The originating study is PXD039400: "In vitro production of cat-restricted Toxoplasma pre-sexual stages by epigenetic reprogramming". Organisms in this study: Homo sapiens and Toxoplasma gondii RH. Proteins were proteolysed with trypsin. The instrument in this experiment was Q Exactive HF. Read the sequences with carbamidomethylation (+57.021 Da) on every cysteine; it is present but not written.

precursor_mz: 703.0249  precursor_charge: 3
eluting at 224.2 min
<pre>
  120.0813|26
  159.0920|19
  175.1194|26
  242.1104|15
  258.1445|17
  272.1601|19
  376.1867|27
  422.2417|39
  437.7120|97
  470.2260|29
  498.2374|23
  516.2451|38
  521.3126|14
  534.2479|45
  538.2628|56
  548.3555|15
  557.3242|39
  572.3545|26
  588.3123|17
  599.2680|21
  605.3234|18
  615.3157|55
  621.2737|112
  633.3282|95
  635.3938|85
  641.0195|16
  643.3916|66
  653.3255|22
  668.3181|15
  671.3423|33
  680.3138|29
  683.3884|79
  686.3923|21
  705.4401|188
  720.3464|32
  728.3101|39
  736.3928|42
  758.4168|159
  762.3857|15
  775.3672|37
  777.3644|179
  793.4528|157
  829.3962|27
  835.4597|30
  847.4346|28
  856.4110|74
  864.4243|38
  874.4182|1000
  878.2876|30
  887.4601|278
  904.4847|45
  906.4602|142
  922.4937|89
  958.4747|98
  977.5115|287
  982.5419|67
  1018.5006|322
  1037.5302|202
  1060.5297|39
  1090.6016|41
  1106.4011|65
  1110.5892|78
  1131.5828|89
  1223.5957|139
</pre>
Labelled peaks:
y8 874.4182
y7 777.3644
y5 621.2737
b9-H2O 958.4747
y8(2+) 437.7120
b6 633.3282
y8-H2O 856.4110
b6-H2O 615.3157
b5 534.2479
y10 1060.5297
b5-H2O 516.2451
y6 720.3464
int(PGVSE) 470.2260
int(LFD) 376.1867
imm. F 120.0813
int(PGVSEE) 599.2680
b3 272.1601
y2-H2O 258.1445
Candidate: SALFDVIETASVPGVSEEEK, 0.90
Calculated monoisotopic mass: 2106.0368 Da | Precursor error: +7.6 ppm | Bonds covered: 8 of 19 | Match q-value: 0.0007 | Protein: NADH:ubiquinone reductase (non-electrogenic) (BN1205_039320, A0A0F7UUH3) | Position in protein: 241-260 | Organism: Toxoplasma gondii | Order taken from the database: S1-L3, F4-D5, I7-A10, S11-V12, S16-K20